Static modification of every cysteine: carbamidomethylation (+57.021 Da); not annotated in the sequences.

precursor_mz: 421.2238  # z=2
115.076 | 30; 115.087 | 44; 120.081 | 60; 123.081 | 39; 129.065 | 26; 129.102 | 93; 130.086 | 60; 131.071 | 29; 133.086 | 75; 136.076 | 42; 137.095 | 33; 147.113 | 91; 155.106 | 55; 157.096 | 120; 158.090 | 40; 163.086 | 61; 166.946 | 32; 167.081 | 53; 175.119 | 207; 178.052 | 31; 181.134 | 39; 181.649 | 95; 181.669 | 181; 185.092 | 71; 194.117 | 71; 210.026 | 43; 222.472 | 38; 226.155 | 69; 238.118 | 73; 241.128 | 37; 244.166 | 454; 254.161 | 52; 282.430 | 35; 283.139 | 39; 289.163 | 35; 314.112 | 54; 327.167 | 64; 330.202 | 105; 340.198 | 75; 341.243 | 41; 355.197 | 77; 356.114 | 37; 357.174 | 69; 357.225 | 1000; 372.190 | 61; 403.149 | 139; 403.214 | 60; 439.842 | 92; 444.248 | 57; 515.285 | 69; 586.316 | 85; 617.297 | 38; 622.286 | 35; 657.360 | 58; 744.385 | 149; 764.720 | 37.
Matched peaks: 147.113 is y_1 +K, 244.166 is y_2 +P, 444.248 is y_4 +AE, 515.285 is y_5 +A, 586.316 is y_6 +A, 657.360 is y_7 +A, 744.385 is y_8 +S, 185.092 is b_2 +PS, 327.167 is b_4 +AA, 129.102 is y_1-H2O, 130.086 is y_1-NH3, 226.155 is y_2-H2O, 355.197 is y_3-H2O, 167.081 is b_2-H2O, 238.118 is b_3-H2O, 157.096 is a_2
Peptide: PSAAAAEPK
Confidence: 0.99
PTMs: none
Formula: C36H60N10O13
Calculated mass: 840.4341 Da
Error: -1.3 ppm
Bond coverage: 7 of 8
Source protein: DNA polymerase III subunit gamma/tau (dnaX, P9WNT9)
Precursor neutral mass: 840.433 Da

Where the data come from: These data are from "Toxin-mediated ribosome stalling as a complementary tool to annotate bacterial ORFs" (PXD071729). The biological source of the sample is Mycobacterium tuberculosis H37Rv. For digestion, trypsin was used. Instrument | Orbitrap Eclipse.